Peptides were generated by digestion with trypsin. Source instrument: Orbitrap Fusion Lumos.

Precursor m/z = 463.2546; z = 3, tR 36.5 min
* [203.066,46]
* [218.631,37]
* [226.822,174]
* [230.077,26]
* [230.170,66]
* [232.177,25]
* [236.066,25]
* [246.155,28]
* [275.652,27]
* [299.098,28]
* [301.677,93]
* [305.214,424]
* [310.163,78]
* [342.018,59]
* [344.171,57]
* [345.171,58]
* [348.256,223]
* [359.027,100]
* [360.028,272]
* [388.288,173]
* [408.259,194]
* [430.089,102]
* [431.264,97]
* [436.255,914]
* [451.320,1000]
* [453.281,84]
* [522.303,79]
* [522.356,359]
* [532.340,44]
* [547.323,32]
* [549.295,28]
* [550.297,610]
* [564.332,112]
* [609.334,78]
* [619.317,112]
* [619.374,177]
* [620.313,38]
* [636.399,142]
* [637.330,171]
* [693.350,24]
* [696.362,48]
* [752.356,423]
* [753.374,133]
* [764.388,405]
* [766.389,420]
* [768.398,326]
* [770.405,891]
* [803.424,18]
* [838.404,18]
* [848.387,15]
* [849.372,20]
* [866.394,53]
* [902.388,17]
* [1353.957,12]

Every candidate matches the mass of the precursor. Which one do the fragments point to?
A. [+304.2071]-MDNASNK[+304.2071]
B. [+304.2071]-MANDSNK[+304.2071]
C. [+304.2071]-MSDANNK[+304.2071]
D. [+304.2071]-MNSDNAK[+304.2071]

D fits best.

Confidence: secure
Peak identities: 451.320 [y1], 436.255 [b1], 550.297 [b2], 305.214 [cleaved tag], 752.356 [b4], 522.356 [y2], 408.259 [a1], 619.374 [y3-NH3], 637.330 [b3], 636.399 [y3], 619.317 [b3-H2O], 522.303 [a2], 609.334 [a3], 866.394 [b5], 203.066 [SD internal], 230.077 [DN internal], 849.372 [b5-NH3], 838.404 [a5], 848.387 [b5-H2O]